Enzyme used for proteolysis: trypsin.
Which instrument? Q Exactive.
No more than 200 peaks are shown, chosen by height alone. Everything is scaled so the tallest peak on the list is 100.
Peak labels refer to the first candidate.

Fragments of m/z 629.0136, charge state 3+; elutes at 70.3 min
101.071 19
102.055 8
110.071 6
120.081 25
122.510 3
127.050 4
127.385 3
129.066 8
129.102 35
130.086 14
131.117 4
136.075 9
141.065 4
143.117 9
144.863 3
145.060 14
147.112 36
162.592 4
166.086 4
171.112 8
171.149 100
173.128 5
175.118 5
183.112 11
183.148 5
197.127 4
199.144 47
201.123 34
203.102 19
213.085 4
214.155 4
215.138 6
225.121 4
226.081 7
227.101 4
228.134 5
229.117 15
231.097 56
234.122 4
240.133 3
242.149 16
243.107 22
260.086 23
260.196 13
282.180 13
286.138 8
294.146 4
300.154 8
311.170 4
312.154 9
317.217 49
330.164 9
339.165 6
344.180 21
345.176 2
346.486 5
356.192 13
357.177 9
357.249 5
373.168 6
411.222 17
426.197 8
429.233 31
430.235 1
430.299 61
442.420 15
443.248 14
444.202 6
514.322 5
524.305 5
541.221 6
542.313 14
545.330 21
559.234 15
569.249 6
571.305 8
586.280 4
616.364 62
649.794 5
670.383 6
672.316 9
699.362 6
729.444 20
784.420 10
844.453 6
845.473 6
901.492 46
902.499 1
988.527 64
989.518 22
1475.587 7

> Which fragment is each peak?
101.071	imm Q
102.055	imm E
127.050	int SG-H2O
129.102	y1-H2O
130.086	y1-NH3
143.117	int IG-CO
145.060	int SG
147.112	y1
171.112	int IG
171.149	a2
173.128	int VT-CO
183.112	int VT-H2O
199.144	b2
201.123	int VT
203.102	int TE-CO
213.085	int TE-H2O
214.155	int IQ-CO
228.134	int NI
229.117	int DI
231.097	int TE
242.149	int IQ
243.107	int QN
260.086	int SGD
260.196	y2
282.180	b3-H2O
286.138	int GDI
300.154	int DIA
312.154	int VTE-H2O
317.217	y3
330.164	int VTE
344.180	int TEI
356.192	int IQN
357.177	int GDIA
373.168	int ISGD
411.222	b4-H2O
429.233	b4
430.235	b4 iso1
430.299	y4
443.248	int VTEI
514.322	a5
524.305	b5-H2O
542.313	b5
545.330	y5
616.364	y6
670.383	b6
729.444	y7
784.420	b7
901.492	y9
902.499	y9 iso1
988.527	y10

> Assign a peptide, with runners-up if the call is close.
#1 VVTEIQNISGDIADIGLK [0.99]